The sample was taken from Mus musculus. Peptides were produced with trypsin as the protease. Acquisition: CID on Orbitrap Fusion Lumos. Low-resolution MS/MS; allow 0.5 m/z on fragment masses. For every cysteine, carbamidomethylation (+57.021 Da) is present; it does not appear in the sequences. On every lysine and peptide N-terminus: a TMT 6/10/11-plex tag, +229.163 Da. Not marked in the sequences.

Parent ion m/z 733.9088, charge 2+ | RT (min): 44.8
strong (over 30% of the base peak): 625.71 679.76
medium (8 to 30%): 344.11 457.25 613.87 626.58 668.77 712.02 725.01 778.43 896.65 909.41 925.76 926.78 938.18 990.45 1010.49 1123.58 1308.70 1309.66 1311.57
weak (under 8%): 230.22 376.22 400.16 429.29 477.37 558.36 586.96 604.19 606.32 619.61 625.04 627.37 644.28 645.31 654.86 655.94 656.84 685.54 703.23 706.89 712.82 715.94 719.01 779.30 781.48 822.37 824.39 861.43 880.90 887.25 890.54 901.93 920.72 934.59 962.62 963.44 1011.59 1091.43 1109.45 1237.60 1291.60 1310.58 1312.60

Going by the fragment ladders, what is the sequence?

For precursor m/z 733.9088 and charge 2+: neutral mass 1465.803 Da.

y series, C-terminal residue first, counted from water plus a proton (19.018):
y1 376.22: +357.20 = K(+229.16)
y2 477.37: +101.15 = T
y3 606.32: +128.95 = E
y5 822.37: +216.05 = a gap, perhaps D + T, or E + S
y6 909.41: +87.04 = S
y7 1010.49: +101.08 = T
y8 1123.58: +113.09 = L/I
Spacing between the final y ion and MH+: 343.23 = N with the terminal +229.16

b series | from N-terminus | start H+ (1.007):
b1 344.11: +343.10 = N with the terminal +229.16
b2 457.25: +113.14 = L/I
b3 558.36: +101.11 = T
b4 645.31: +86.95 = S
b6 861.43: +216.12 = a gap, perhaps D + T, or E + S
b7 990.45: +129.02 = E
b8 1091.43: +100.98 = T
Going from the last b ion to the whole peptide (MH+ minus water): 357.37 = K(+229.16)

Sequence with mass gaps: NLTS<gap 216.12>ETK. I and L are not distinguished.

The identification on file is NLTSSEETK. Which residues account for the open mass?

SE weighs 216.075, for the gap of 216.12.
Its calculated mass is 1465.803 Da, and the precursor gives 1465.803.

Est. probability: 0.99
Fragment assignments: 376.22 = y(1)+ | 477.37 = y(2)+ | 606.32 = y(3)+ | 822.37 = y(5)+ | 909.41 = y(6)+ | 1010.49 = y(7)+ | 1123.58 = y(8)+ | 344.11 = b(1)+ | 457.25 = b(2)+ | 558.36 = b(3)+ | 645.31 = b(4)+ | 861.43 = b(6)+ | 990.45 = b(7)+ | 1091.43 = b(8)+ | 429.29 = a(2)+ | 725.01 = prec-H2O++ | 1011.59 = y(7)+ M+1